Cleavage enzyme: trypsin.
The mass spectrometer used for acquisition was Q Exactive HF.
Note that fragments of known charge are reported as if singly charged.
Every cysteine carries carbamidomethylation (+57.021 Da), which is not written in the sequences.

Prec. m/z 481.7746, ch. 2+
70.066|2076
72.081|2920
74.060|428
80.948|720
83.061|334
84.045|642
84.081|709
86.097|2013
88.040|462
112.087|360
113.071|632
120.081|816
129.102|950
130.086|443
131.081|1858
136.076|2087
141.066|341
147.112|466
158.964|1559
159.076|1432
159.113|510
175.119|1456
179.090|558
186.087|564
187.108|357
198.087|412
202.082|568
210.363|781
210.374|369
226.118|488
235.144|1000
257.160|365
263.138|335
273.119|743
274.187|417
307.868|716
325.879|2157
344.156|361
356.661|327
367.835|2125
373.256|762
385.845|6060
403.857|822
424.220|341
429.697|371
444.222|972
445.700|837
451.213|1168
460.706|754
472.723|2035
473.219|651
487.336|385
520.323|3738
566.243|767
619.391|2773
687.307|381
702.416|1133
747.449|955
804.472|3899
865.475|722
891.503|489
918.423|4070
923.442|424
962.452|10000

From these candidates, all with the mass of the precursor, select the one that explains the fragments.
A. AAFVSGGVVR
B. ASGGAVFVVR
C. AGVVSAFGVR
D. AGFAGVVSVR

Option B: ASGGAVFVVR. b and y ions matched: 4 for A, 11 for B, 3 for C and 3 for D.

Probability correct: 0.99
Matched peaks: immonium V at 72.081; immonium R-NH3 at 112.087; immonium F at 120.081; a2 at 131.081; b2-H2O at 141.066; b2 at 159.076; y1 at 175.119; internal-GGA at 186.087; b3-H2O at 198.087; internal-SGG at 202.082; y2-NH3 at 257.160; b4 at 273.119; y2 at 274.187; b5 at 344.156; y3 at 373.256; y4 at 520.323; y5 at 619.391; y7 at 747.449; y8 at 804.472; y9 at 891.503